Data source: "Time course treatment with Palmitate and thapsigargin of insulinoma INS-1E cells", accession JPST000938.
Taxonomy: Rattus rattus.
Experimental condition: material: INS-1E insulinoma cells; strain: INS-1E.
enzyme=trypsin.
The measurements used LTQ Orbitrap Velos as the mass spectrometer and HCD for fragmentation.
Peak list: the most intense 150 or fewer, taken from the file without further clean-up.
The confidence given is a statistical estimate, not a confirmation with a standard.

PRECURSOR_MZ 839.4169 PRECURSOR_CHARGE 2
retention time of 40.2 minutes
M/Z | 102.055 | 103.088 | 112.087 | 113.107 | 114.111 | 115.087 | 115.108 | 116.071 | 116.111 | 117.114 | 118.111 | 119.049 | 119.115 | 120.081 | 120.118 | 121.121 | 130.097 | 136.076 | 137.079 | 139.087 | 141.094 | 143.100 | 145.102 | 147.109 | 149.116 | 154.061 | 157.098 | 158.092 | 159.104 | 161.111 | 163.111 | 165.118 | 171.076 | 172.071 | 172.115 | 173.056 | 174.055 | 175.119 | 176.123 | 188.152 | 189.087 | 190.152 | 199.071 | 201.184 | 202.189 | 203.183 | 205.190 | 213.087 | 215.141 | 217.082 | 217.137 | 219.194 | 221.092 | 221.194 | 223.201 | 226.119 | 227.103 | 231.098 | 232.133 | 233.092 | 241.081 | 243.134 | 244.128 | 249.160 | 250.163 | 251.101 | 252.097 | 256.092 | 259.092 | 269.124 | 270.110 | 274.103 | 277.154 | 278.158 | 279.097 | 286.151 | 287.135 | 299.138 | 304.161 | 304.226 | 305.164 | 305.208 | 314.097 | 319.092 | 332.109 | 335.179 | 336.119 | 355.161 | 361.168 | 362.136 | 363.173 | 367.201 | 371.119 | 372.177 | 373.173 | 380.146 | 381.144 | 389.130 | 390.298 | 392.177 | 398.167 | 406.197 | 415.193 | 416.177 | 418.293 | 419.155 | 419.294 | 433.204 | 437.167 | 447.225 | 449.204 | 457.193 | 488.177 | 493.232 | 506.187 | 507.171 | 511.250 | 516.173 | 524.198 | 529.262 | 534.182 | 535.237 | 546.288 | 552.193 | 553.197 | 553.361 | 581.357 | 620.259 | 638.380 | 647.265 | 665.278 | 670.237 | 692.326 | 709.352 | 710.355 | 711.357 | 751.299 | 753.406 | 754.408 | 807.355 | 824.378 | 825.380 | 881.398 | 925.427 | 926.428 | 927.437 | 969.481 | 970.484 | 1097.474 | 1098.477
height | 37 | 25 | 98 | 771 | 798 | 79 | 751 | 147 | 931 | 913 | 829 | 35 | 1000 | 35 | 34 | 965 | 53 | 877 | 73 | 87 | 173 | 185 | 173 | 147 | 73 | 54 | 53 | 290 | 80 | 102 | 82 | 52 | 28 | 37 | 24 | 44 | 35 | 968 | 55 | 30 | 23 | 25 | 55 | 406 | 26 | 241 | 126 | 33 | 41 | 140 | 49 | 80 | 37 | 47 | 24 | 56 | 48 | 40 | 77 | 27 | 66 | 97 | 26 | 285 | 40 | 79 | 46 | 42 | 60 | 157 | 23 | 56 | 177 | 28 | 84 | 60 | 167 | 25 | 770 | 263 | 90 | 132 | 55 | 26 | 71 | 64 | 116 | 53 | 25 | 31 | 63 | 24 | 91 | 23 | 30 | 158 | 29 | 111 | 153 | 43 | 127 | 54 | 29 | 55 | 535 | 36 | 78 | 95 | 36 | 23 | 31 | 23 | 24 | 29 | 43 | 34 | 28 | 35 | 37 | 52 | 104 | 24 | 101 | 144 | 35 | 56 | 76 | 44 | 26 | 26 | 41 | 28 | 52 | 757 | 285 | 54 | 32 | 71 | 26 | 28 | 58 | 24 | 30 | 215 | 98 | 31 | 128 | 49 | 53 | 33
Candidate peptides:
#1 (+304.21)-LYGDTDYLEER (high)
Mods: an iTRAQ 8-plex tag on the N-terminus
Calculated mass: 1676.8200 Da
Error: -0.5 ppm
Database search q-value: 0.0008
Observed mass: 1676.819 Da
Assigned peaks:
102.055,immonium E
112.087,immonium R-NH3
113.107,reporter
114.111,reporter
115.108,reporter
116.111,reporter
117.114,reporter
118.111,reporter
119.115,reporter
120.118,reporter
121.121,reporter
136.076,immonium Y
137.079,immonium Y 13C
158.092,y1-NH3
173.056,internal GD
175.119,y1
176.123,y1 13C
189.087,internal DT-CO
199.071,internal DT-H2O
215.141,internal LE-CO
217.082,internal DT
221.092,internal YG
231.098,internal EE-CO
241.081,internal EE-H2O
243.134,internal LE
249.160,internal YL-CO
250.163,internal YL-CO 13C
251.101,internal DY-CO
256.092,internal GDT-H2O
259.092,internal EE
274.103,internal GDT
277.154,internal YL
278.158,internal YL 13C
279.097,internal DY
286.151,y2-H2O
287.135,y2-NH3
304.161,y2
305.164,y2 13C
305.208,tag ion
314.097,internal DTD-H2O
332.109,internal DTD
336.119,internal YGD
362.136,internal TDY-H2O
372.177,internal LEE
380.146,internal TDY
381.144,internal TDY 13C
389.130,internal GDTD
390.298,a1
392.177,internal DYL
406.197,internal YLE
415.193,y3-H2O
416.177,y3-NH3
418.293,b1
419.294,b1 13C
433.204,y3
437.167,internal YGDT
493.232,internal TDYL
529.262,y4-NH3
535.237,internal YLEE
546.288,y4
553.361,a2
581.357,b2
638.380,b3
692.326,y5-NH3
709.352,y5
710.355,y5 13C
711.357,y5 13C2
753.406,b4
754.408,b4 13C
807.355,y6-NH3
824.378,y6
825.380,y6 13C
925.427,y7
926.428,y7 13C
927.437,y7 13C2
969.481,b6
970.484,b6 13C
1097.474,y9
1098.477,y9 13C